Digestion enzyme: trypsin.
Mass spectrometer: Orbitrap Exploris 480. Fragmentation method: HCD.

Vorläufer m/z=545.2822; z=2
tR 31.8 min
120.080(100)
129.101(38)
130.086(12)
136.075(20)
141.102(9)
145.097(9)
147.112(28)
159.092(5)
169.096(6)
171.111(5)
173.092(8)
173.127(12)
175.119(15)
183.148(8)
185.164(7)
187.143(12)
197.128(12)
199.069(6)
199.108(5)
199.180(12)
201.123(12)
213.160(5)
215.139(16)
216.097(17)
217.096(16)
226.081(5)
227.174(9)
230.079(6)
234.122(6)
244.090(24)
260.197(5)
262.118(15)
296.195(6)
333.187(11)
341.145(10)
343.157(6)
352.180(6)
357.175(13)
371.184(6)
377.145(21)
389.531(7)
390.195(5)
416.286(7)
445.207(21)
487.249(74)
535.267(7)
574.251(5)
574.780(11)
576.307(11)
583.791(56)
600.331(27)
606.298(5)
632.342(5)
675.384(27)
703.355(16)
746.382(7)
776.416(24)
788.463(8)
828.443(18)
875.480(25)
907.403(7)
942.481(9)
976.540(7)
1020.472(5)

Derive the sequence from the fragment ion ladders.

A neutral mass of 1088.550 Da follows from the precursor at m/z 545.2822 with charge 2+.

In the y series, reading runs from the C-terminus and begins at water plus a proton (19.018):
y1 147.112: +128.094 = K
y3 390.195: +243.083 = possibly D + Q, or E + N, or G + W
y4 487.249: +97.054 = P
y5 600.331: +113.082 = L/I
y7 828.443: +228.112 = possibly D + L/I, or E + V, or M + P
y8 942.481: +114.038 = N
From the last y ion to the whole peptide (MH+): 147.08 = F

b ions in order from the N-terminus, measured from a proton (1.007):
b2 262.118: +261.111 = possibly F + N
b3 377.145: +115.027 = D

The complement of y 600.331 lies 113.09 from b 377.145: L/I

From these steps alone: FNDLLP[243.083]K. L = Leu or Ile.

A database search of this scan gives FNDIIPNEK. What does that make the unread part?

NE weighs 243.086, for the gap of 243.083.
Peptide mass: 1088.550 Da (calculated).

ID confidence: high
Peak labels: 120.080 = F immonium, 129.101 = y1-H2O, 130.086 = y1-NH3, 147.112 = y1, 234.122 = a2, 262.118 = b2, 341.145 = internal-PNE, 343.157 = internal-NDI, 377.145 = b3, 390.195 = y3, 487.249 = y4, 600.331 = y5, 828.443 = y7, 942.481 = y8